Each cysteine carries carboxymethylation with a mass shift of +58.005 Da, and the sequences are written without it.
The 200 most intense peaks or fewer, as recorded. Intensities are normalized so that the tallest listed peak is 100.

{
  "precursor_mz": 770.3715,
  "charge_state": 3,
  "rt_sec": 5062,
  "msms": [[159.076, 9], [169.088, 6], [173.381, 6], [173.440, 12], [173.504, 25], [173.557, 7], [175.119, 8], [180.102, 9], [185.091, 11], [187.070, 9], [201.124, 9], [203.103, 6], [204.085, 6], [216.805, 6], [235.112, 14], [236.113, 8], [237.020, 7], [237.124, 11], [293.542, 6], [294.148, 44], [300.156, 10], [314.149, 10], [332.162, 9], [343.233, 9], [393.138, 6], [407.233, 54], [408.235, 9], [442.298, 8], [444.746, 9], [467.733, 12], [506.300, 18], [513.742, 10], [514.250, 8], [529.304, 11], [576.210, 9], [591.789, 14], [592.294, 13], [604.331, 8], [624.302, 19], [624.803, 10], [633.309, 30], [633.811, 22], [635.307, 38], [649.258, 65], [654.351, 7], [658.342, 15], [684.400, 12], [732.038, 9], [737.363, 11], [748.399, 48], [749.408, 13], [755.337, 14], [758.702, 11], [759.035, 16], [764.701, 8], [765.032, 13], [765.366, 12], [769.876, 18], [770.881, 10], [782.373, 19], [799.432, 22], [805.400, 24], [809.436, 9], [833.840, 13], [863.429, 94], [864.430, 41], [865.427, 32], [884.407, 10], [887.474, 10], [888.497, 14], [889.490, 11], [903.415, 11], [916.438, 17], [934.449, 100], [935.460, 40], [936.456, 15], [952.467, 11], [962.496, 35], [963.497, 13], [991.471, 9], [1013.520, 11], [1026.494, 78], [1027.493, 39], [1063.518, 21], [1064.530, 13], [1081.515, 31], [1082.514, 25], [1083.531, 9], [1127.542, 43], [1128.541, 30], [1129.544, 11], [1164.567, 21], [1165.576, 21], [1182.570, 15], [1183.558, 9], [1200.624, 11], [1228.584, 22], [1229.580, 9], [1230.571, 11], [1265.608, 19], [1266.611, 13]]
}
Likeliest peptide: DAIKTEFEFTTYDNQVLM(ox)K (secure)
Chemical formula: C103H157N23O35S; Calculated mass: 2308.0933 Da; Error: -0.3 ppm; Explained intensity: 68%; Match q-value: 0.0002; Order taken from the database: D1-A2, K4-T5, N14-Q15, M18-K19
Matched peaks: 934.449 (b8); 863.429 (y7); 1026.494 (y8); 407.233 (y3); 748.399 (y6); 294.148 (y2); 1127.542 (y9); 864.430 (y7 13C); 935.460 (b8 13C); 1027.493 (y8 13C); 962.496 (y8-CH4SO); 865.427 (y7 13C2); 1081.515 (b9); 1128.541 (y9 13C); 633.309 (b11-H2O++); 1082.514 (b9 13C); 805.400 (b7); 633.811 (b11-H2O++ 13C); 1228.584 (y10); 799.432 (y7-CH4SO); 1165.576 (b10-H2O 13C); 1063.518 (b9-H2O); 1164.567 (b10-H2O); 1265.608 (b11-H2O); 506.300 (y4); 916.438 (b8-H2O); 936.456 (b8 13C2); 1182.570 (b10); 658.342 (b6); 591.789 (b10++); 765.032 (precursor-NH3+++ 13C); 1064.530 (b9-H2O 13C); 749.408 (y6 13C); 592.294 (b10++ 13C); 1266.611 (b11-H2O 13C); 963.497 (y8-CH4SO 13C); 765.366 (precursor-NH3+++ 13C2); 684.400 (y6-CH4SO); 467.733 (b8++); 1129.544 (y9 13C2); 185.091 (internal TT-H2O); 529.304 (b5); 300.156 (b3); 513.742 (y8++); 1229.580 (y10 13C); 159.076 (a2); 408.235 (y3 13C); 343.233 (y3-CH4SO); 187.070 (b2); 764.701 (precursor-NH3+++); 203.103 (internal TT); 393.138 (internal YDN)

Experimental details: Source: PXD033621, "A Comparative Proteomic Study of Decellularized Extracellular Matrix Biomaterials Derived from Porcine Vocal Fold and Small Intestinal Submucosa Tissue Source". Organism of origin: Sus scrofa. Digestion was done with trypsin. Mass spectrometer used: Orbitrap Fusion.